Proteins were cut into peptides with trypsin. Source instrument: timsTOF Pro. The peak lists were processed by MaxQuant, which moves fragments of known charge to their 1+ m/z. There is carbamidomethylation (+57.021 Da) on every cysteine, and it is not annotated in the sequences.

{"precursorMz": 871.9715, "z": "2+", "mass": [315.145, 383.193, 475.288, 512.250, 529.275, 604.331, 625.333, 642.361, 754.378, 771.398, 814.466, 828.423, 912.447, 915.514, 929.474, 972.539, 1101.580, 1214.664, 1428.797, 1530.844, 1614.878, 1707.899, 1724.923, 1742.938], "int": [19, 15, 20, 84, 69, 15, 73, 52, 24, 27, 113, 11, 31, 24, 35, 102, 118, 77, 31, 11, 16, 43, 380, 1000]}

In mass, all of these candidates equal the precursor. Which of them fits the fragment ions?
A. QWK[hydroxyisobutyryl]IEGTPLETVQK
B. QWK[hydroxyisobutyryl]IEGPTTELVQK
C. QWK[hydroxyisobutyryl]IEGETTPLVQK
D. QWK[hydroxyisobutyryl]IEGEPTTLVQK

Option A. Matching b and y ions: 15 for A, 11 for B, 11 for C and 11 for D.

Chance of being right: 90%
Peak assignments:
1742.938: prec
1101.580: y10
814.466: y7
972.539: y9
512.250: b3-NH3
1214.664: y11
625.333: b4-NH3
529.275: b3
642.361: b4
929.474: b7
1428.797: y12
912.447: b7-NH3
771.398: b5
754.378: b5-NH3
915.514: y8
475.288: y4
315.145: b2
1614.878: y13
604.331: y5
828.423: b6